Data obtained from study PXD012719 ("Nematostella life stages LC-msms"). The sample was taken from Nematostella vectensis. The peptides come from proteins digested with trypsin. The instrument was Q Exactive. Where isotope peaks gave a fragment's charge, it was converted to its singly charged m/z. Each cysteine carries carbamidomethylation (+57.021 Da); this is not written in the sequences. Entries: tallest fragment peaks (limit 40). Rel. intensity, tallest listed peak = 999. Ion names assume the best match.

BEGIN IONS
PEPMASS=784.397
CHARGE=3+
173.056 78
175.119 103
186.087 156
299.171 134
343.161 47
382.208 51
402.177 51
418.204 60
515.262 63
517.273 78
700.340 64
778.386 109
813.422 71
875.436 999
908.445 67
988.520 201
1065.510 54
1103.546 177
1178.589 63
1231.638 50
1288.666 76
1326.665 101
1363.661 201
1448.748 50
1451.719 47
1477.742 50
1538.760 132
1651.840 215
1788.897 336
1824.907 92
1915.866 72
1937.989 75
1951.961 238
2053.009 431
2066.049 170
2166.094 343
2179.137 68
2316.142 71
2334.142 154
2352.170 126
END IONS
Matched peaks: 175.12 y1 +R; 418.20 y3 +QD; 517.27 y4 +V; 778.39 y6 +NF; 875.44 y7 +P; 988.52 y8 +L; 1103.55 y9 +D; 1231.64 y10 +K; 1288.67 y11 +G; 1451.72 y12 +Y; 1538.76 y13 +S; 1651.84 y14 +L; 1788.90 y15 +H; 1951.96 y16 +Y; 2053.01 y17 +T; 2166.09 y18 +L; 186.09 b2 +NA; 299.17 b3 +L; 700.34 b6 +TYH; 813.42 b7 +L; 1363.66 b12; 382.21 b4-18; 343.16 int(VQD); 402.18 int(TYH); 515.26 int(LTYH)
Best hit: NALTYHLSYGKDLPNFVQDR, confident, 99%
Modified residues: none | Formula: C106H159N29O32 | Calculated monoisotopic mass: 2350.1706 Da | Share of listed intensity explained: 77% | Cleavages seen: 16 of 19 | Organism: Nematostella vectensis